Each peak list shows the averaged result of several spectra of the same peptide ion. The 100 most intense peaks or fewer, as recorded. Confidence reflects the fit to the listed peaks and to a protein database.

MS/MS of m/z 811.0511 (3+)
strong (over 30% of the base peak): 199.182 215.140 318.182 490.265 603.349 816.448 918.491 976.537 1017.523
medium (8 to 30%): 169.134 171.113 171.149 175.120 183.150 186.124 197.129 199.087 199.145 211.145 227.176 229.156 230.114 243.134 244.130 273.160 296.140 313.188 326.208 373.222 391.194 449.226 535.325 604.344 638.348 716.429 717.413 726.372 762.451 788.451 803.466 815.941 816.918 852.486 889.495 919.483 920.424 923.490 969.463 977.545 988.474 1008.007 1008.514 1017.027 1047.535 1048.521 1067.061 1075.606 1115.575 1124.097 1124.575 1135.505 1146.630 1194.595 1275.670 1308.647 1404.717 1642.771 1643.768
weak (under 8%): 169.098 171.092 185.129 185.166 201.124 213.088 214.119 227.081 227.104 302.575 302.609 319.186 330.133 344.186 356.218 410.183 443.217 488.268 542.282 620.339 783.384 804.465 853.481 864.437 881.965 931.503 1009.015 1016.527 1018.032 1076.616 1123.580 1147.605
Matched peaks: 175.120 is y1 +R, 391.194 is y3 +SE, 490.265 is y4 +V, 603.349 is y5 +L, 716.429 is y6 +I, 803.466 is y7 +S, 918.491 is y8 +D, 1047.535 is y9 +E, 1194.595 is y10 +F, 1308.647 is y11 +N, 1642.771 is y14 +NGY, 171.113 is b2 +VA, 318.182 is b3 +F, 319.186 is b3 iso1, 604.344 is y5 iso1, 804.465 is y7 iso1, 919.483 is y8 iso1, 1643.768 is y14 iso1
Putative peptide: VAFM[Carbamidomethyl]PWNGYNFEDSILVSER
Confidence: very high, 99%
Runners-up: none found
Modified residues: carbamidomethylation on M4 | From protein: DNA-directed RNA polymerase subunit beta (rpoB, P0A8V2) | Order taken from the database: V1-A2, M4-W6, N7-Y9, S18-E19

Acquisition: Sample: Escherichia coli. Precursor fragmentation: HCD.